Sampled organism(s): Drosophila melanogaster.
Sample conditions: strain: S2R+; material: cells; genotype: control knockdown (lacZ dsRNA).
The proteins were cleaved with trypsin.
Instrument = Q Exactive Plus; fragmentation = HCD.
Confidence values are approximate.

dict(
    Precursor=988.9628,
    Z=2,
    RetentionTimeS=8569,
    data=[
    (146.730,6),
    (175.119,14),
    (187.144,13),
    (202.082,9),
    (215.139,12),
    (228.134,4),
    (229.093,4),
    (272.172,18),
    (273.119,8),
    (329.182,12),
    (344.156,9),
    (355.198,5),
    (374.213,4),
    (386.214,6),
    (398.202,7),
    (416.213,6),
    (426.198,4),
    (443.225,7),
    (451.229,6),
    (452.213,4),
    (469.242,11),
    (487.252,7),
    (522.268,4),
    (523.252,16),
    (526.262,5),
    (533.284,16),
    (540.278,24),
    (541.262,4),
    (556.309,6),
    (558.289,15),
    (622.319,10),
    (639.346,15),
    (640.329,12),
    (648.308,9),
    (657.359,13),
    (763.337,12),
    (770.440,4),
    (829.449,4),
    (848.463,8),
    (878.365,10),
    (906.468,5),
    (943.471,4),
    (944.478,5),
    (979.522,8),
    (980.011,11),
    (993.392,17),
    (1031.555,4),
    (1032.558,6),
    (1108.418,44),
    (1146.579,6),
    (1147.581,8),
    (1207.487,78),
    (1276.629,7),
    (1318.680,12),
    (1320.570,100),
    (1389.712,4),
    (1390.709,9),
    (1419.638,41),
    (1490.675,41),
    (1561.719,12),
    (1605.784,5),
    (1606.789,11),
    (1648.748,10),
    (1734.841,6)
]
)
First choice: TLNSAAVIVDDDDDFNPR [high]
Mods: none
Monoisotopic mass: 1975.9123 Da
Error: -0.6 ppm
Bonds covered: 16 of 17
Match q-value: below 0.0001
Precursor neutral mass: 1975.911 Da
Matched peaks: 175.119 is y1, 272.172 is y2, 386.214 is y3, 533.284 is y4, 648.308 is y5, 763.337 is y6, 878.365 is y7, 993.392 is y8, 1108.418 is y9, 1207.487 is y10, 1320.570 is y11, 1419.638 is y12, 1490.675 is y13, 1561.719 is y14, 1648.748 is y15, 215.139 is b2, 329.182 is b3, 416.213 is b4, 487.252 is b5, 558.289 is b6, 657.359 is b7, 770.440 is b8, 398.202 is b4-H2O, 469.242 is b5-H2O, 540.278 is b6-H2O, 541.262 is b6-NH3, 639.346 is b7-H2O, 640.329 is b7-NH3, 187.144 is a2, 202.082 is internal-NS, 228.134 is internal-LN, 273.119 is internal-NSA, 344.156 is internal-NSAA